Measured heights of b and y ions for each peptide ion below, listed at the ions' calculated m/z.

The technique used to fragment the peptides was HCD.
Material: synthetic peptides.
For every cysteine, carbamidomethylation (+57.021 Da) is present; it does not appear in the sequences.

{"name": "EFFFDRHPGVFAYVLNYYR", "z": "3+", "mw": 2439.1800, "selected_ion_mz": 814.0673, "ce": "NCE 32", "x": [175.119,277.118,567.262,615.289,616.796,690.330,725.849,728.373,827.441,842.383,979.442,990.504,1009.008,1061.542,1082.542,1208.610,1364.700,1461.753], "ab": [639,262,686,325,367,405,473,852,999,322,741,864,234,875,862,999,351,273], "assignment": ["y1","b2","b9 2+","y4","b10 2+","b11 2+","b12 2+","y5","y6","b6","b7","y7","y16 2+","y8","y17 2+","y9","y11","y12"]}

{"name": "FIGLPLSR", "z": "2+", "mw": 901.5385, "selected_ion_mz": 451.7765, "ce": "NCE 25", "x": [175.119,236.648,261.160,293.190,318.181,375.235,378.242,431.265,472.288,585.372,642.393,755.477], "ab": [6,15,189,4,173,4,12,36,442,27,999,39], "assignment": ["y1","y4 2+","b2","y5 2+","b3","y3","y7 2+","b4","y4","y5","y6","y7"]}

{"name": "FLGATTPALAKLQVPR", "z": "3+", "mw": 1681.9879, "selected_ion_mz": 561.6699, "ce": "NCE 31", "x": [175.119,261.160,272.172,318.181,546.848,597.372,612.383,647.896,683.414,711.925,768.467,811.515,924.599,1092.689], "ab": [80,230,76,97,455,108,65,122,98,999,110,95,61,191], "assignment": ["y1","b2","y2","b3","y10 2+","y11 2+","y5","y12 2+","y13 2+","y14 2+","y15 2+","y7","y8","y10"]}

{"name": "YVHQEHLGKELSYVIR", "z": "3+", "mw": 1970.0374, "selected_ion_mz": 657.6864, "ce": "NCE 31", "x": [175.119,263.139,288.203,397.683,400.198,504.298,532.809,546.783,550.335,589.351,611.304,637.367,667.846,711.362,722.401,750.451,786.431,842.428,854.960,879.493,907.442,1064.610], "ab": [179,189,50,149,263,73,74,120,143,223,196,509,58,47,138,462,456,45,999,510,65,355], "assignment": ["y1","b2","y2","b6 2+","b3","y8 2+","y9 2+","b9 2+","y4","y10 2+","b10 2+","y5","b11 2+","b12 2+","y12 2+","y6","y13 2+","b14 2+","y14 2+","y7","b7","y9"]}

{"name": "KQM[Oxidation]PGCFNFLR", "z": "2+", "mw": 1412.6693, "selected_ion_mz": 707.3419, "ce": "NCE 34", "x": [175.119,257.161,288.203,404.196,435.271,505.747,549.314,563.744,579.265,696.383,856.413,913.435,979.412,1010.488,1126.481,1157.523,1285.582], "ab": [247,97,50,112,34,208,53,11,26,70,76,112,13,999,14,114,29], "assignment": ["y1","b2","y2","b3","y3","y8 2+","y4","b9 2+","y9 2+","y5","y6","y7","b8","y8","b9","y9","y10"]}

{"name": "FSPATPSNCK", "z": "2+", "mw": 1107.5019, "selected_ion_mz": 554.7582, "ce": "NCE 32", "x": [147.113,235.108,303.139,307.143,332.160,353.663,403.198,421.186,437.708,481.224,504.245,508.218,605.271,706.319,777.356,874.409,961.441], "ab": [44,142,39,51,6,50,18,42,999,45,13,55,880,461,248,384,21], "assignment": ["y1","b2","y5 2+","y2","b3","y6 2+","b4","y3","y8 2+","y9 2+","b5","y4","y5","y6","y7","y8","y9"]}

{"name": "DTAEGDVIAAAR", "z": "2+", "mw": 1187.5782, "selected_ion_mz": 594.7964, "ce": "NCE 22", "x": [175.119,217.082,246.156,288.119,317.193,388.230,417.162,474.183,486.759,501.314,600.383,688.278,715.410,772.431,801.362,872.400,901.474,972.511], "ab": [106,330,170,190,128,451,495,70,530,470,185,241,173,999,131,101,430,255], "assignment": ["y1","b2","y2","b3","y3","y4","b4","b5","y10 2+","y5","y6","b7","y7","y8","b8","b9","y9","y10"]}

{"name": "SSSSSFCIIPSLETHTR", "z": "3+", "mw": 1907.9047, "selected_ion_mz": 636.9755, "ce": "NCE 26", "x": [175.071,175.119,207.116,257.640,262.103,276.167,349.135,378.704,413.226,436.167,470.746,514.273,527.288,583.236,583.830,643.316,663.845,737.380,743.266,756.400,780.896,824.412,843.432,856.351,867.928,911.444,940.485,969.435,1053.569,1166.653,1326.683], "ab": [200,11,11,12,27,16,16,12,23,15,489,49,126,14,46,66,152,115,38,35,108,88,59,65,160,13,999,20,122,38,10], "assignment": ["b2","y1","y3 2+","y4 2+","b3","y2","b4","y6 2+","y3","b5","y8 2+","y4","y9 2+","b6","y10 2+","y5","y11 2+","y12 2+","b7","y6","y13 2+","y14 2+","y7","b8","y15 2+","y16 2+","y8","b9","y9","y10","y11"]}

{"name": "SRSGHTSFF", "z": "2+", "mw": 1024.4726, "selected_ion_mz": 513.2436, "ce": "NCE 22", "x": [166.086,244.140,313.155,313.654,331.172,348.161,357.170,388.194,400.187,430.704,501.234,525.253,626.300,638.293,695.315,713.333,782.347,860.401], "ab": [78,21,298,107,7,283,467,17,67,999,80,257,196,13,62,333,30,58], "assignment": ["y1","b2","y2","b6 2+","b3","y6 2+","b7 2+","b4","y3","b8 2+","y4","b5","b6","y5","y6","b7","y7","b8"]}

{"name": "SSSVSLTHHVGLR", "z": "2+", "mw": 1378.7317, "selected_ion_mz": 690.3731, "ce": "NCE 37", "x": [175.071,175.119,262.103,345.224,359.709,410.233,444.293,510.291,581.352,718.411,819.458,932.542,1019.574,1118.643,1205.675], "ab": [133,225,129,334,221,138,358,201,634,544,732,314,999,105,149], "assignment": ["b2","y1","b3","y3","y6 2+","y7 2+","y4","y9 2+","y5","y6","y7","y8","y9","y10","y11"]}

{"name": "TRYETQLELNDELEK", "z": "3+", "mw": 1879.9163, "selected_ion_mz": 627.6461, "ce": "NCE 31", "x": [147.113,275.635,276.155,317.158,326.158,374.180,389.239,390.188,421.219,430.722,446.730,511.251,518.282,550.262,551.785,633.309,651.310,682.328,747.352,779.368,803.391,860.436,892.452,989.479,1021.495,1102.563,1134.579,1492.691], "ab": [153,15,124,121,97,8,165,92,37,32,93,26,152,369,10,423,298,5,575,999,7,629,273,377,309,168,18,6], "assignment": ["y1","b4 2+","y2","y5 2+","b5 2+","y6 2+","y3","b6 2+","b3","y7 2+","b7 2+","b8 2+","y4","b4","y9 2+","y5","b5","b11 2+","y6","b6","b13 2+","y7","b7","y8","b8","y9","b9","b12"]}

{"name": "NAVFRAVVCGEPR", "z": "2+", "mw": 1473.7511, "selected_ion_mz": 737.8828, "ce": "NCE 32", "x": [175.119,186.087,272.172,285.156,588.325,717.335,887.440,1017.530,1203.594], "ab": [156,94,999,57,63,99,175,67,800], "assignment": ["y1","b2","y2","b3","b5","y6","y8","b9","b11"]}

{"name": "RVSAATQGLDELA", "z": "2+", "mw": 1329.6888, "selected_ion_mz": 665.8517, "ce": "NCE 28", "x": [203.139,256.177,293.669,332.182,343.209,357.698,386.209,414.246,442.751,447.209,485.283,500.265,560.293,564.786,586.331,617.314,621.328,714.389,745.373,771.411,846.420,884.495,999.522,1128.564,1241.648], "ab": [392,51,7,36,44,28,243,82,258,28,278,555,7,570,227,22,110,425,28,301,16,464,283,999,5], "assignment": ["y2","b2","b6 2+","y3","b3","b7 2+","b8 2+","b4","b9 2+","y4","b5","b10 2+","y5","b11 2+","b6","y6","b12 2+","b7","y7","b8","y8","b9","b10","b11","b12"]}

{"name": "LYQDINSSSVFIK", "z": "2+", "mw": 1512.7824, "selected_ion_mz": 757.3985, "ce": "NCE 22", "x": [147.113,260.197,277.155,405.213,407.265,506.334,520.240,593.366,619.325,633.324,680.398,700.856,747.367,767.430,834.399,881.473,921.431,994.557,1008.463,1107.532,1109.584,1237.642,1254.600,1367.684,1400.706], "ab": [181,107,345,266,250,50,299,78,999,260,151,347,81,274,37,827,18,237,8,29,619,440,38,60,23], "assignment": ["y1","y2","b2","b3","y3","y4","b4","y5","y11 2+","b5","y6","y12 2+","b6","y7","b7","y8","b8","y9","b9","b10","y10","y11","b11","b12","y12"]}